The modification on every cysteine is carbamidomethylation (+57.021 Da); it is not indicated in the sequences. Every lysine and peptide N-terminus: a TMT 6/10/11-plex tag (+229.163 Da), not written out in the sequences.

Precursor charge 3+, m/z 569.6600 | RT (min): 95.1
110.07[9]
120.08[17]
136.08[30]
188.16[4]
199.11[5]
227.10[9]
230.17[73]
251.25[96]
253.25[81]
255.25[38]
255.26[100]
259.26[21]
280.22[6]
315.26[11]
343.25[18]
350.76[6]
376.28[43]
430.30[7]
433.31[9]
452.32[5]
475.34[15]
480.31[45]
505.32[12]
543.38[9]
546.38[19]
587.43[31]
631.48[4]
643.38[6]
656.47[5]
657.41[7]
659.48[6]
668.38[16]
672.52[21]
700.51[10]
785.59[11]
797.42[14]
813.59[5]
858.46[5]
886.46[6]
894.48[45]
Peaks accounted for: 110.07 -> immonium H, 120.08 -> immonium F, 136.08 -> immonium Y, 230.17 -> tag ion, 315.26 -> a1, 343.25 -> b1, 376.28 -> y1, 452.32 -> a2, 475.34 -> y2, 480.31 -> b2, 546.38 -> y3, 643.38 -> b3, 657.41 -> y4-NH3, 886.46 -> b5
Likeliest peptide: LHYNEFQAVK
Probability: 99%
Other candidates: n/a
Modified residues: only the fixed ones; Monoisotopic mass: 1705.9557 Da; Precursor mass error: +1.4 ppm; Explained intensity: 34%; Bonds covered: 7 of 9; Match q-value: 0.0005; Protein: Protein phosphatase inhibitor 2 (MGAL_10B050903, A0A8B6HFA5); Protein positions: 142-151; Organism: Mytilus galloprovincialis; Observed mass: 1705.958 Da; Order taken from the database: N4-E5, F6-Q7

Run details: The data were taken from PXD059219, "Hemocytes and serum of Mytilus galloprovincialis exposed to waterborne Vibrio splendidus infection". The sample was obtained from Mytilus galloprovincialis. Hemolymph pools centrifuged into hemocytes and serum; urea/thiourea/CHAPS lysis, acetone precipitation, TCEP/IAA, trypsin digestion; TMT-10plex labelling (5 control, 5 infected), high-pH reversed-phase fractionation into 8 fractions; nanoLC-MS/MS on LTQ-Orbitrap Elite. The sample: run type: fraction series; material: hemocytes; tmt mix: 5 control and 5 Vibrio splendidus infected pools; fraction: high pH fraction 6. Digestion protease: trypsin. Tandem mass spectra were obtained on LTQ Orbitrap Elite.